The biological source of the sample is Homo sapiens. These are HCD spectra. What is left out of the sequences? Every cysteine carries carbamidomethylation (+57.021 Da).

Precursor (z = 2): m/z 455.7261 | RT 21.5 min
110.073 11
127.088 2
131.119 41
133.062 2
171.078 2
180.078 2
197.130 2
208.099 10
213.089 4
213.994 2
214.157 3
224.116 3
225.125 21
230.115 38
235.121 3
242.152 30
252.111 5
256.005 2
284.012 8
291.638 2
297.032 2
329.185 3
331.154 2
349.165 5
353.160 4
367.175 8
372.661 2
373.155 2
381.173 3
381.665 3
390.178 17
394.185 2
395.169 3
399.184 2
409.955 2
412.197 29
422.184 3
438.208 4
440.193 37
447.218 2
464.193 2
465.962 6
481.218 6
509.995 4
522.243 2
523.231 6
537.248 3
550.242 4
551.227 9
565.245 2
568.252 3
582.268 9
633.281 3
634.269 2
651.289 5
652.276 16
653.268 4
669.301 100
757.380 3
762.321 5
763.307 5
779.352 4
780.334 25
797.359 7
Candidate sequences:
#1 LQSTNHPN	99%
Molecular formula: C37H59N13O14 | Observed mass: 909.438 Da | Stretches of unproven order: none
Assignments: {"y1": 133.062, "y2": 230.115, "y3": 367.175, "y4": 481.218, "y5": 582.268, "y5 2+": 291.638, "y6": 669.301, "y7": 797.359, "y7 2+": 399.184, "b2": 242.152, "b3": 329.185, "y2-NH3": 213.089, "y3-H2O": 349.165, "y4-NH3": 464.193, "y5-NH3": 565.245, "y6-H2O": 651.289, "y6-NH3": 652.276, "y7-H2O": 779.352, "y7-NH3": 780.334, "y7-H2O 2+": 390.178, "b2-NH3": 225.125, "a2": 214.157, "precursor-NH3 2+": 447.218, "int(NH-CO)": 224.116, "int(HP)": 235.121, "int(NH)": 252.111, "int(TNH)": 353.160, "int(STNH)": 440.193, "Imm-H": 110.073}